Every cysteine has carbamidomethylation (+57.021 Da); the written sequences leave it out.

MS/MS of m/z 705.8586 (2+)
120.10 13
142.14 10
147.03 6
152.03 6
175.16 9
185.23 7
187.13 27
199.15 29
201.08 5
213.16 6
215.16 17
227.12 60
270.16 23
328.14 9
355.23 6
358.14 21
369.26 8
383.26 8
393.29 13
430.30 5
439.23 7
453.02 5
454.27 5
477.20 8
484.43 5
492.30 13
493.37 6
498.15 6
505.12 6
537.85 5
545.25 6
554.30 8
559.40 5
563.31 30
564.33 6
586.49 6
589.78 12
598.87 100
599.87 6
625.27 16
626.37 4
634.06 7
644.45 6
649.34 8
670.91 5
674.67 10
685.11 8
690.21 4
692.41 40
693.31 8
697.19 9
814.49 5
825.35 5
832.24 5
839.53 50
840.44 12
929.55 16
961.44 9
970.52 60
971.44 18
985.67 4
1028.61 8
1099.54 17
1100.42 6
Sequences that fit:
  LTPEMFEAVFAR, probability 0.99
Molecular formula: C65H99N15O18S; Precursor mass error: +0.9 ppm; Explained intensity: 56%; Bond coverage: 10 of 11; Order taken from the database: F10-A11
Fragment assignments:
598.87	y10²⁺
970.52	y8
839.53	y7
692.41	y6
563.31	y5
187.13	a2
971.44	y8+i
1099.54	y9
215.16	b2
393.29	y3
120.10	imm. F
492.30	y4
589.78	y10-H2O²⁺
840.44	y7+i
697.19	prec-H2O²⁺
175.16	y1
554.30	b5-H2O
693.31	y6+i
649.34	y11²⁺
1100.42	y9+i
545.25	y5-H2O
564.33	y5+i
493.37	y4+i

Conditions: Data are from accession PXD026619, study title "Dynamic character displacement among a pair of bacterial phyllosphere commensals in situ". The study's record names Rhizobium sp. Leaf68 and Sphingomonas sp. Leaf257. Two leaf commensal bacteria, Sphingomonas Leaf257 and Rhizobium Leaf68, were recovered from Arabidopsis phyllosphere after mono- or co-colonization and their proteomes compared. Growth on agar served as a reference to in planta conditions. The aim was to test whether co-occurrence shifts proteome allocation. The peptides come from proteins digested with trypsin. Mass spectrometer Orbitrap Fusion, fragmentation HCD. Low-resolution MS/MS; allow 0.5 m/z on fragment masses.